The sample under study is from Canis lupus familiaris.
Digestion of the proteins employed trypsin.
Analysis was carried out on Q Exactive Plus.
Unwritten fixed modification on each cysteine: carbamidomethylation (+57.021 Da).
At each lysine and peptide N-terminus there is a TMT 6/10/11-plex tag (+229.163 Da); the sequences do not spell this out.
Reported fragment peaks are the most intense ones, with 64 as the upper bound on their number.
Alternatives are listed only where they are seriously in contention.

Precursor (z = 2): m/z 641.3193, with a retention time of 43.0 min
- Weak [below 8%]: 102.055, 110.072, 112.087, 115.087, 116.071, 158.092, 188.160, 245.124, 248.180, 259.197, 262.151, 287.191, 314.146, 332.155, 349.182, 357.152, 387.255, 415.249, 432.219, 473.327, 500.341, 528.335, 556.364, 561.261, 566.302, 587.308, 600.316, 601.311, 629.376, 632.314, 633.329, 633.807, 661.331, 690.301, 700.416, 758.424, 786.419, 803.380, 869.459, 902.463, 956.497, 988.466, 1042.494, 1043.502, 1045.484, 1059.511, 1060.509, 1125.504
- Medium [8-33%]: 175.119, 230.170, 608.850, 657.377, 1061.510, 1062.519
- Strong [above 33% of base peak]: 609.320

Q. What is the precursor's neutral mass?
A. The expression (m/z − 1.00728) × 2 evaluates to 1280.624 Da.

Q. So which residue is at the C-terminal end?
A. Arginine (R)

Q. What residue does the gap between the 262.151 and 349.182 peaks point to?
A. Here the gap is 87.031, a match for serine (S) with its residue mass of 87.032.

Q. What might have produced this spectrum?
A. GQLEEM[Oxidation]SSR
Estimated confidence: very high

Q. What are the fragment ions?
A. 102.055 is immonium E; 112.087 is immonium R-17; 158.092 is y1-17; 175.119 is y1; 230.170 is tag ion; 245.124 is y2-17; 259.197 is a1; 262.151 is y2; 287.191 is b1; 332.155 is y3-17; 349.182 is y3; 387.255 is a2; 415.249 is b2; 432.219 is y4-64; 500.341 is a3; 528.335 is b3; 561.261 is y5-64; 609.320 is prec-64^2; 632.314 is prec-18^2; 657.377 is b4; 690.301 is y6-64; 758.424 is a5; 786.419 is b5; 869.459 is b6-64